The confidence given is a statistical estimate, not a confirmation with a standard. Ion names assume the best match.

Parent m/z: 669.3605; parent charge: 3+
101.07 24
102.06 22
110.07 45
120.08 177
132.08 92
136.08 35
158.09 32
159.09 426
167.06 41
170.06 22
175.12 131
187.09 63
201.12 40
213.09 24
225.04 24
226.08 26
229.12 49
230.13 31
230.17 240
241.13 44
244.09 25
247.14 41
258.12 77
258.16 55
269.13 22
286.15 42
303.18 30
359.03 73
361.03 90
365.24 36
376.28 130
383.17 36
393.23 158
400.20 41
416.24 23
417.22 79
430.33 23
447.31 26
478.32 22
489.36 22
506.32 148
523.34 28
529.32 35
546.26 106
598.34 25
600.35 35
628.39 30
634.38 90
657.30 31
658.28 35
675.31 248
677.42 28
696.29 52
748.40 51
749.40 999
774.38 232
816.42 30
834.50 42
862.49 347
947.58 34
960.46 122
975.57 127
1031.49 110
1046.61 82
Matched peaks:
  175.12 y(1)
  303.18 y(2)
  417.22 y(3)
  546.26 y(4)
  675.31 y(5)
  774.38 y(6)
  960.46 y(7)
  1031.49 y(8)
  393.23 b(1)
  506.32 b(2)
  634.38 b(3)
  749.40 b(4)
  862.49 b(5)
  975.57 b(6)
  1046.61 b(7)
  158.09 y(1)-NH3
  286.15 y(2)-NH3
  400.20 y(3)-NH3
  657.30 y(5)-H2O
  658.28 y(5)-NH3
  365.24 a(1)
  478.32 a(2)
  834.50 a(5)
  947.58 a(6)
  201.12 internal DL-CO
  229.12 internal DL
  230.13 internal AW-CO
  244.09 internal QD
  258.12 internal AW
  101.07 Imm-Q
  102.06 Imm-E
  136.08 Imm-Y
  159.09 Imm-W
  230.17 tag ion
Best candidate: [TMT6plex]-YLQDLLAWVEENQR, 0.99
Modified residues: a TMT 6/10/11-plex tag on the N-terminus; Elemental formula: C88[13C]4H141N22[15N]O27; Calculated mass: 2005.0472 Da; Error: +6.2 ppm; Bond coverage: 13 of 13; Protein match: Plectin (Plec, Q9QXS1); Position in protein: 669-682; Protein's organism: Mus musculus

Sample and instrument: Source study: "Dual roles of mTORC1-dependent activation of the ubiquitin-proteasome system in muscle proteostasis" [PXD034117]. The origin of the sample is Mus musculus. The sample: material: skeletal muscle. The digestion used trypsin. The mass spectrometer was Q Exactive HF.